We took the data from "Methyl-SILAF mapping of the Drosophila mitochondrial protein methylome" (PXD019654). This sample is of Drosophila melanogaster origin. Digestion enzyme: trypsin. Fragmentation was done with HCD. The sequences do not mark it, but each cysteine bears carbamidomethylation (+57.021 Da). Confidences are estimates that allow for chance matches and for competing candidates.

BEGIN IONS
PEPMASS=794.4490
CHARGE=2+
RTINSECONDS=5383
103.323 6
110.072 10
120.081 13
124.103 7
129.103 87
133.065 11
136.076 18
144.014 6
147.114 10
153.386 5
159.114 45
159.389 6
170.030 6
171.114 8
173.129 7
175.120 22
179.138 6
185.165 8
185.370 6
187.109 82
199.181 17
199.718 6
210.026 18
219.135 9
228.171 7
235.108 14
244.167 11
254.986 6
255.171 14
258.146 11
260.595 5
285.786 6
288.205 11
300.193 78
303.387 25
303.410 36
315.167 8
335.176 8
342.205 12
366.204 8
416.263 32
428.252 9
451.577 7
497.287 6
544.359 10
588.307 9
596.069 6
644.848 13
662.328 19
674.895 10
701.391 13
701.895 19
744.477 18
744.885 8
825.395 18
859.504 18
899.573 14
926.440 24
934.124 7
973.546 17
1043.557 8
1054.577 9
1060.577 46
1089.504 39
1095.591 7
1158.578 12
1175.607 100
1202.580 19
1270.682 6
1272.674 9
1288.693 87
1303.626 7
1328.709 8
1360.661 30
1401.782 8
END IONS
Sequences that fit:
1. SVIIDSNDSLKGALR (fairly confident, 90%)
Mods: none
Formula: C67H118N20O24
Monoisotopic mass: 1586.8628 Da
Matched intensity: 49%
Bond coverage: 11 of 14
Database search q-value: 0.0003
Protein: Medium-chain acyl-CoA ligase ACSF2, mitochondrial (Acsf2, Q9VMR6)
Organism: Drosophila melanogaster
Neutral mass: 1586.883 Da
Peaks accounted for: 175.120 (y(1)) | 288.205 (y(2)) | 416.263 (y(4)) | 544.359 (y(5)) | 744.477 (y(7)) | 859.504 (y(8)) | 973.546 (y(9)) | 1060.577 (y(10)) | 1175.607 (y(11)) | 588.307 (y(11)(2+)) | 1288.693 (y(12)) | 644.848 (y(12)(2+)) | 1401.782 (y(13)) | 701.391 (y(13)(2+)) | 187.109 (b(2)) | 300.193 (b(3)) | 1043.557 (y(10)-17) | 1158.578 (y(11)-17) | 1270.682 (y(12)-18) | 159.114 (a(2)) | 342.205 (IID internal) | 701.895 (y(13)(2+) iso1)